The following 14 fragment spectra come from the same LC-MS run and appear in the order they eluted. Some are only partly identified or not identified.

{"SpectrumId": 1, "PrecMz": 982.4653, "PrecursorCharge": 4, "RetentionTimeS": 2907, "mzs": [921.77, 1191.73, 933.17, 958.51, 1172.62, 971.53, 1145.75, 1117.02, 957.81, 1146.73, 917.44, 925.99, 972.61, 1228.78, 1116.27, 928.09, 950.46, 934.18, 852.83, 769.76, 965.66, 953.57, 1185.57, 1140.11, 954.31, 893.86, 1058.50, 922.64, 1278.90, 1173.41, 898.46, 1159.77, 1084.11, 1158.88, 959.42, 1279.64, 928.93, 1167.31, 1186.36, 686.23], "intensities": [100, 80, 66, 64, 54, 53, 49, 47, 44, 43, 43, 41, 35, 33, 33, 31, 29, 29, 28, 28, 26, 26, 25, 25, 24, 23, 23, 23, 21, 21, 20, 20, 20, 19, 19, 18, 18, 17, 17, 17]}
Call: LLQGPAPSS[Phospho]PSKAPHSPESPGHSDNPQSSPDSLEASPR at M+1
Reliability: less likely, 25%
Runners-up: LLQGPAPSSPSKAPHSPES[Phospho]PGHSDNPQSSPDSLEASPR at M+1 (less likely, 20%); LLQGPAPSSPSKAPHS[Phospho]PESPGHSDNPQSSPDSLEASPR at M+1 (less likely, 20%); LLQGPAPS[Phospho]SPSKAPHSPESPGHSDNPQSSPDSLEASPR at M+1 (less likely, 5%)
Same sequence; the site is what is uncertain.
Observed mass: 3925.832 Da (M+1 peak)
Peak labels for the first candidate: b25+++ or b26-H3PO4+++ 852.83 | b19-H3PO4++ 925.99 | b27+++ 928.09 | p-H3PO4++++ 957.81 | y9+ 971.53 | y9+ M+1 972.61 | y10+ 1058.50 | y31+++ 1084.11 | y32+++ 1116.27 | y33+++ 1140.11 | b24-H3PO4++ or y34+++ 1172.62 | b25++ 1278.90

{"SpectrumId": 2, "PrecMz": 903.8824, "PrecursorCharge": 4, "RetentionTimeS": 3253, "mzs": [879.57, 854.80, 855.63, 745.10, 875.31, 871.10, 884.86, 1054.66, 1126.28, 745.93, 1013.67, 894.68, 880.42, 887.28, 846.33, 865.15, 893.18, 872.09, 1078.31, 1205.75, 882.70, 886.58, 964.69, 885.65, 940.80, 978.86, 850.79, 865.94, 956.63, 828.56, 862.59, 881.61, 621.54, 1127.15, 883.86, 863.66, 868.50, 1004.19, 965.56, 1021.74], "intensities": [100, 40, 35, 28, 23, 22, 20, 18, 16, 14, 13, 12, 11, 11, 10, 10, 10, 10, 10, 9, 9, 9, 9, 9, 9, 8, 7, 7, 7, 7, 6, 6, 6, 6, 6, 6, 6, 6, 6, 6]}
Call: ARGSPEDGSHEAS[Phospho]PLEGKAS[Phospho]PPTESDLQSQAC[Carbamidomethyl]R at M+1
Reliability: less likely, 35%
Runners-up: ARGS[Phospho]PEDGSHEASPLEGKAS[Phospho]PPTESDLQSQAC[Carbamidomethyl]R at M+1 (less likely, 20%); ARGSPEDGS[Phospho]HEASPLEGKAS[Phospho]PPTESDLQSQAC[Carbamidomethyl]R at M+1 (less likely, 10%)
Same sequence; the site is what is uncertain.
Observed mass: 3611.500 Da (M+1 peak)
Peak labels for the first candidate: y13++ or y20-H2O+++ 745.10 | y14++ 828.56 | b16++ 850.79 | y7+ 862.59 | b18-H3PO4++ 894.68 | y17++ 956.63 | b19++ 978.86 | b20-H3PO4++ 1013.67 | y20++ 1126.28

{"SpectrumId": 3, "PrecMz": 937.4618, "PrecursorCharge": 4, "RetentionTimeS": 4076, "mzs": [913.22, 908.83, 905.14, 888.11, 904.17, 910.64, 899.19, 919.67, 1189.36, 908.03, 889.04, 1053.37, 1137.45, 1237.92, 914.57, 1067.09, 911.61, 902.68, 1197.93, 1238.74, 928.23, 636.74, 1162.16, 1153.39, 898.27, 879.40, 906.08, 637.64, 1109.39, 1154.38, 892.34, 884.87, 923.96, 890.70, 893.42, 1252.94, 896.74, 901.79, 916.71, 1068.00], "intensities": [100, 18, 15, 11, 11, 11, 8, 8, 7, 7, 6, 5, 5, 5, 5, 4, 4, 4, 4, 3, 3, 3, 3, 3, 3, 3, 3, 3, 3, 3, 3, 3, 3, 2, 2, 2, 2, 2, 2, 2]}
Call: RTPLPSEEPHQASLSSTLQRPSSLSSQQSWS[Phospho]TR at M+1
Reliability: less likely, 10%
Runners-up: RTPLPSEEPHQASLSSTLQRPSSLSSQQS[Phospho]WSTR at M+1 (less likely, 10%); RTPLPSEEPHQASLSSTLQRPSSLSS[Phospho]QQSWSTR at M+1 (less likely, 10%); RTPLPSEEPHQASLSSTLQRPSS[Phospho]LSSQQSWSTR at M+1 (less likely, 10%)
Same sequence; the site is what is uncertain.
Observed mass: 3745.818 Da (M+1 peak)
Peak labels for the first candidate: no ion series assigned

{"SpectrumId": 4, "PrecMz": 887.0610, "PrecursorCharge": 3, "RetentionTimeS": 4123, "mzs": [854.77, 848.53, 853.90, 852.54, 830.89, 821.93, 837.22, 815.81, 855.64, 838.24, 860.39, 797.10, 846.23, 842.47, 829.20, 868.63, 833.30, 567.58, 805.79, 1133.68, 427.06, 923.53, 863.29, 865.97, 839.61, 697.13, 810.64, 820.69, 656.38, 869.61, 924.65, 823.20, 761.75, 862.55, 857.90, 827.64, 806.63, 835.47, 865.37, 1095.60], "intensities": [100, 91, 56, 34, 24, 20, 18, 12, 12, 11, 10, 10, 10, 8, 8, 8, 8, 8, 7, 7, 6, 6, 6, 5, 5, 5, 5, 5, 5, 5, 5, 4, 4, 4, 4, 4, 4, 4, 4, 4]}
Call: GVDT[Phospho]VSRSSLEM[Oxidation]S[Phospho]PLAPVTNHER at M+1
Reliability: less likely, 15%
Runners-up: GVDTVS[Phospho]RSSLEM[Oxidation]S[Phospho]PLAPVTNHER at M+1 (less likely, 15%); GVDTVSRS[Phospho]SLEM[Oxidation]S[Phospho]PLAPVTNHER at M+1 (less likely, 10%); GVDTVSRSS[Phospho]LEM[Oxidation]S[Phospho]PLAPVTNHER at M+1 (less likely, 10%)
Same sequence; the site is what is uncertain.
Observed mass: 2658.161 Da (M+1 peak)
Peak labels for the first candidate: y5+ 656.38 | y7+ 852.54 | p-H3PO4+++ 853.90 | b8-NH3+ 865.37 | b15++ 868.63 | y8+ 923.53 | y8+ M+1 924.65 | y10+ 1133.68

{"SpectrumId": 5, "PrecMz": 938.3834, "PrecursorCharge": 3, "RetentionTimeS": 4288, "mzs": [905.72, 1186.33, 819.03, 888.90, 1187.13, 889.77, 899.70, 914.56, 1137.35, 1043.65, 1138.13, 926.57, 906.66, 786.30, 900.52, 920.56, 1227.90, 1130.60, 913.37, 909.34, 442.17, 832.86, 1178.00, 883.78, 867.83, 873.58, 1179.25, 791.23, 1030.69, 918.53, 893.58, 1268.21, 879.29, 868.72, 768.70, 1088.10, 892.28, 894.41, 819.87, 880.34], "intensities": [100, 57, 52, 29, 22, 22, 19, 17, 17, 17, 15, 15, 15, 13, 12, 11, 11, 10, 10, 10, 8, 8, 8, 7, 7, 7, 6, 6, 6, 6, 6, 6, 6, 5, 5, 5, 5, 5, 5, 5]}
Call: LFT[Phospho]PTNS[Phospho]QVEEEDKEEEENATGR at M+1
Reliability: less likely, 20%
Runners-up: LFT[Phospho]PTNSQVEEEDKEEEENAT[Phospho]GR at M+1 (less likely, 10%); LFT[Phospho]PT[Phospho]NSQVEEEDKEEEENATGR at M+1 (less likely, 5%)
Same sequence; the site is what is uncertain.
Observed mass: 2812.128 Da (M+1 peak)
Peak labels for the first candidate: b3+ 442.17 | y20+++ 791.23 | y21-H3PO4+++ 819.03 | y14++ 832.86 | y22-H3PO4+++ 867.83 | y15-H2O++ 873.58 | p-H3PO4+++ 905.72 | y19++ or y20-H3PO4++ 1137.35 | y20++ 1186.33

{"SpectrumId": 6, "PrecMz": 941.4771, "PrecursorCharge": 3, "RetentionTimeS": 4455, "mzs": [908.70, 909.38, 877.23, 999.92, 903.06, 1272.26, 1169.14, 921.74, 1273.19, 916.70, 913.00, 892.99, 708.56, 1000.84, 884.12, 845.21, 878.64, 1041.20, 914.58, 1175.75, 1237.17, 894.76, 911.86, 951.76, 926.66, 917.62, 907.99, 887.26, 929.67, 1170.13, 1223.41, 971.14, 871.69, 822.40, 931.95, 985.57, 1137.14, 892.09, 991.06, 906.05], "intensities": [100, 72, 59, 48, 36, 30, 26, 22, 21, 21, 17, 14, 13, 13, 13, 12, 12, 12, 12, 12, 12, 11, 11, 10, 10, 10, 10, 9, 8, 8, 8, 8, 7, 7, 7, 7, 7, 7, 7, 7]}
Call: AEKGEKT[Phospho]PPDTELHQEPVPADLVLK at M+1
Reliability: about even, 45%
Runners-up: n/a
Observed mass: 2821.409 Da (M+1 peak)
Peak labels: y15++ 845.21 | b15++ 871.69 | b16-H3PO4++ 887.26 | p-H3PO4+++ 908.70 | y9+ 951.76 | y18++ 999.92 | y19-H3PO4++ 1041.20 | b21++ 1175.75

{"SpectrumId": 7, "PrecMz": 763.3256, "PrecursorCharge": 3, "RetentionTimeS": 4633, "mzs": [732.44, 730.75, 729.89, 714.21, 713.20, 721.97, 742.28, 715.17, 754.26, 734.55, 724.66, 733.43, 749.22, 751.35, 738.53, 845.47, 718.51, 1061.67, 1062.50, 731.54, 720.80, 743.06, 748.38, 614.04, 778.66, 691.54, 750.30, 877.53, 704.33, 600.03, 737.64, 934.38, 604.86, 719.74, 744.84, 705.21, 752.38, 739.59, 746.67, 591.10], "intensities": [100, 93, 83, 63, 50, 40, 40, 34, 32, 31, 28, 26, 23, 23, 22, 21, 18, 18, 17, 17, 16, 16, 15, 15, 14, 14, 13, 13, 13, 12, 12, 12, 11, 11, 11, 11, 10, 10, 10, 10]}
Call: unknown
Observed mass: 2286.955 Da

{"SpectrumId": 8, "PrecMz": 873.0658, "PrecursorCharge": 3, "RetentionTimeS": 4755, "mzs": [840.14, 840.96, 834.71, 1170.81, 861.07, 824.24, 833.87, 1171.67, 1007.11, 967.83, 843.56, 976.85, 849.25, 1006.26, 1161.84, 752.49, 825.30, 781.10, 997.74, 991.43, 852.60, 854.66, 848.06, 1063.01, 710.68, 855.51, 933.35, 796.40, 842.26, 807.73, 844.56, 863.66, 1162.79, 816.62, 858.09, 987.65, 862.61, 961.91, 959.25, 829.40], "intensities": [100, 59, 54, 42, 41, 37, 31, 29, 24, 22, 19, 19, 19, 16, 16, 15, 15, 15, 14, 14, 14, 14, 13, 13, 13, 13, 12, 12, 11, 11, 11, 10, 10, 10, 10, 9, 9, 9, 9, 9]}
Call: YLSQLAEEGLKETEGTDS[Phospho]PSPER at M+1
Reliability: less likely, 30%
Runners-up: YLSQLAEEGLKETEGTDSPS[Phospho]PER at M+1 (less likely, 30%)
Same sequence; the site is what is uncertain.
Observed mass: 2616.176 Da (M+1 peak)
Peak labels for the first candidate: y6+ 752.49 | b14++ 796.40 | p-H3PO4+++ 840.14 | b9+ 991.43 | y19++ 1063.01 | y21++ 1170.81

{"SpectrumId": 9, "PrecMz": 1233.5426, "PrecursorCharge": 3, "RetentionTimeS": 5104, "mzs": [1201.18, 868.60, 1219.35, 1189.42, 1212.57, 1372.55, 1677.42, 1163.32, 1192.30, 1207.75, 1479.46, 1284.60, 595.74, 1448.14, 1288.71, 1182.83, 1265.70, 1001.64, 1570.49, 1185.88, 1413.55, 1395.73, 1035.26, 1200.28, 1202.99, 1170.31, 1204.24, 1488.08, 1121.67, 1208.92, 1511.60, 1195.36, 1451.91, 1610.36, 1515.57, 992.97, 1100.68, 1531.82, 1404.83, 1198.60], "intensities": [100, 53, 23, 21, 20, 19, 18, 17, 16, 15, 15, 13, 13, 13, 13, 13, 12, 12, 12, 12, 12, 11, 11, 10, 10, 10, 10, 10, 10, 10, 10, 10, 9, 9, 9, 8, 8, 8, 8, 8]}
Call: ESTSETKEQPPNTEAPDNEDVDYEETTEEIDR at M+1
Reliability: about even, 45%
Runners-up: M[Oxidation]MVKALSEEMGDTLEEGSASPTSPDC[Carbamidomethyl]SLDSPGPEK (less likely, 10%); ESTSETKEQPPNTEAPDN[Deamidated]EDVDYEETTEEIDR (less likely, 10%)
Observed mass: 3697.606 Da (M+1 peak)
Peak labels for the first candidate: y17++ 1035.26 | b20++ 1100.68 | y9+ or y29-H2O+++ 1121.67 | y20++ 1185.88 | b22-H2O++ 1198.60 | b22++ 1207.75 | y10+ 1284.60

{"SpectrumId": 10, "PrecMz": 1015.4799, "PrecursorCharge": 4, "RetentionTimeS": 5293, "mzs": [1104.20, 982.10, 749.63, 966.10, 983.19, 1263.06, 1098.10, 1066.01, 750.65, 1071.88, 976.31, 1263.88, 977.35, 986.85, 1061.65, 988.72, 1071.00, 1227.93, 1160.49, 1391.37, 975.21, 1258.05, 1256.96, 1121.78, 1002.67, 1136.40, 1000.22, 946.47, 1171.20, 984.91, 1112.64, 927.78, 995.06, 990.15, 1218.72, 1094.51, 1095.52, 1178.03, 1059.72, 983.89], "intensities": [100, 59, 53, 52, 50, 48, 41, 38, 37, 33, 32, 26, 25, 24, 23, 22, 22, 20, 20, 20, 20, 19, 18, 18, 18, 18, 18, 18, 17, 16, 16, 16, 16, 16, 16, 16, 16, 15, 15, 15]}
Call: unknown
Observed mass: 4057.890 Da

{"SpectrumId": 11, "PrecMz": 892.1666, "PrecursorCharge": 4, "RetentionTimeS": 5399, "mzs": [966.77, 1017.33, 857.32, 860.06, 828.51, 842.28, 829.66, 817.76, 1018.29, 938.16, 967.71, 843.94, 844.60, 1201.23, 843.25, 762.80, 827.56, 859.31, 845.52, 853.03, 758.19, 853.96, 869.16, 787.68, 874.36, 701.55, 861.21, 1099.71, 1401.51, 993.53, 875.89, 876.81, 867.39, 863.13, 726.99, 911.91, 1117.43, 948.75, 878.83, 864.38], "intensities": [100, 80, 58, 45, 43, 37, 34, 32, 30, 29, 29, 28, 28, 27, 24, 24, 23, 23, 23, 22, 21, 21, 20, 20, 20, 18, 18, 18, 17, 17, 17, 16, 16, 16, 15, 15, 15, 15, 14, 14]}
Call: VEGDTC[Carbamidomethyl]S[Phospho]LNEFSITGSTYAPIGEVQKDDKPVK at M+1
Reliability: about even, 45%
Runners-up: VEGDT[Phospho]C[Carbamidomethyl]SLNEFSITGSTYAPIGEVQKDDKPVK at M+1 (less likely, 20%); VEGDTC[Carbamidomethyl]SLNEFS[Phospho]ITGSTYAPIGEVQKDDKPVK at M+1 (less likely, 15%); VEGDT[Phospho]C[Carbamidomethyl]SLN[Deamidated]EFSITGSTYAPIGEVQKDDKPVK (less likely, 5%)
Observed mass: 3564.637 Da (M+1 peak)
Peak labels for the first candidate: y6+ 701.55 | y13++ 726.99 | y15++ 843.94 | p-H3PO4++++ 867.39 | y17++ 938.16 | y18++ 966.77 | y19++ 1017.33 | y21++ 1117.43 | b12-H2O+ 1401.51

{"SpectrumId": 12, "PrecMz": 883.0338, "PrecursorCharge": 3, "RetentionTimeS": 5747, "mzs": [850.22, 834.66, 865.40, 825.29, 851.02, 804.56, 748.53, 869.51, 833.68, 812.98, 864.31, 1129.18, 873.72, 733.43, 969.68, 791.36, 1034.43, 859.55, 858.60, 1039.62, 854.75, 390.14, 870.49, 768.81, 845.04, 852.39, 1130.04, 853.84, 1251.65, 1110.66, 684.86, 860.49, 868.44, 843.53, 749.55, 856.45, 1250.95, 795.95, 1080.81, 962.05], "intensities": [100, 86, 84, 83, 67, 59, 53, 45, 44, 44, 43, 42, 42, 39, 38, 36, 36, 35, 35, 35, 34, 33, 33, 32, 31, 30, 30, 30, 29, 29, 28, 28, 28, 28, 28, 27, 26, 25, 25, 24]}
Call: TLTIS[Phospho]QC[Carbamidomethyl]S[Phospho]LADDAAYQC[Carbamidomethyl]VVGGEK at M+1
Reliability: less likely, 25%
Runners-up: T[Phospho]LTISQC[Carbamidomethyl]S[Phospho]LADDAAYQC[Carbamidomethyl]VVGGEK at M+1 (less likely, 15%); TLT[Phospho]ISQC[Carbamidomethyl]S[Phospho]LADDAAYQC[Carbamidomethyl]VVGGEK at M+1 (less likely, 15%)
Same sequence; the site is what is uncertain.
Observed mass: 2646.080 Da (M+1 peak)
Peak labels for the first candidate: y4+ 390.14 | b12++ 733.43 | y7+ 748.53 | y7+ M+1 749.55 | b13++ 768.81 | b14++ 804.56 | p-H3PO4+++ 850.22 | a7+ 856.45 | y17++ 962.05 | y9+ 1039.62 | y10+ 1110.66 | b19++ 1129.18 | b22++ 1250.95

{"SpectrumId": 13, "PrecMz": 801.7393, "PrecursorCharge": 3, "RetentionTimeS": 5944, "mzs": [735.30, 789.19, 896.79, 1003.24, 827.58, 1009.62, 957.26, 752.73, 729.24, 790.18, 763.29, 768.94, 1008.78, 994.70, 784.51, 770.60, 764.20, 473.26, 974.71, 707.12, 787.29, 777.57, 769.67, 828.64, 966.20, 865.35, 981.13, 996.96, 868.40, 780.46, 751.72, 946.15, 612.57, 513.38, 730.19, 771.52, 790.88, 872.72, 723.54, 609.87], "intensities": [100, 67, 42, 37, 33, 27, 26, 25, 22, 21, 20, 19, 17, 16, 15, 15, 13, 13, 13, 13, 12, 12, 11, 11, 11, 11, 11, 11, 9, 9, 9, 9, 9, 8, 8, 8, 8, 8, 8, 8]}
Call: [Formyl]-AWIGGVGDC[Carbamidomethyl]KLGGNYGPTVAVQR
Reliability: highly likely, 85%
Runners-up: n/a
Calculated monoisotopic mass: 2402.1801 Da | Matched intensity: 39% | Observed mass: 2402.196 Da | Order not shown by the fragments: A1-I3, C9-L11, G12-Y15, P17-V19, A20-R23
Peak labels: y4+ 473.26 | b5+ 513.38 | y12++ 609.87 | y7+ 770.60 | y7+ M+1 771.52 | b8+ 784.51 | b15++ 789.19 | y8+ 827.58 | y8+ M+1 828.64 | y16++ 868.40 | y17++ 896.79 | y18++ 946.15 | y19++ 974.71 | y20++ 1003.24

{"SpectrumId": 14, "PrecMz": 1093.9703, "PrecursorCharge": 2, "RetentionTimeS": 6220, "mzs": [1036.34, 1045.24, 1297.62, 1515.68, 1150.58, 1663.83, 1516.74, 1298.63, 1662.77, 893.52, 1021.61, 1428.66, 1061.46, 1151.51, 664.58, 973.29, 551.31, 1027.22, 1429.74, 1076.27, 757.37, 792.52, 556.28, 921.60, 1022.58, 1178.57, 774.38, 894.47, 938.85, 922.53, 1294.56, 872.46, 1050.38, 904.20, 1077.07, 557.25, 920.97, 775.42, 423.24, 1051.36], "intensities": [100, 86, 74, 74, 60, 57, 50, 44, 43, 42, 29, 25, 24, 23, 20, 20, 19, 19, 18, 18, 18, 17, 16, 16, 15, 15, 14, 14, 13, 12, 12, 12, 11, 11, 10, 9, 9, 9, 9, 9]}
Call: GSS[Phospho]NVFSMFEQTQIQEFK
Reliability: about even, 60%
Runners-up: GS[Phospho]SNVFSMFEQTQIQEFK (less likely, 35%)
Same sequence; the site is what is uncertain.
Observed mass: 2185.926 Da
Peak labels for the first candidate: y3+ 423.24 | y4+ 551.31 | y6-H2O+ 774.38 | y6+ 792.52 | b8-H2O+ or y14-H2O++ 872.46 | y7+ 893.52 | y7+ M+1 894.47 | y8+ 1021.61 | y8+ M+1 1022.58 | p-H3PO4++ 1045.24 | y9+ 1150.58 | y9+ M+1 1151.51 | b11+ 1294.56 | y10+ 1297.62 | y10+ M+1 1298.63 | y11+ 1428.66 | y11+ M+1 1429.74 | y12+ 1515.68 | y12+ M+1 1516.74 | y13+ 1662.77

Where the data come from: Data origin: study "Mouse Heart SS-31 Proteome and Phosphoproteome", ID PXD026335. This one is from Mus musculus. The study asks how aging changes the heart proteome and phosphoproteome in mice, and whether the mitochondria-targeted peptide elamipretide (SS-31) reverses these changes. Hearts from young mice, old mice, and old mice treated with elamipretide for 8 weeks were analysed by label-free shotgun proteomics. The sample: material: heart; extract: phosphopeptide enrichment (Fe-IMAC); method: LTQ Orbitrap Velos, CID ion trap MS/MS. The proteins were cleaved with trypsin. Fragmented by CID. Fragments were measured at unit resolution, so match them within 0.5 m/z.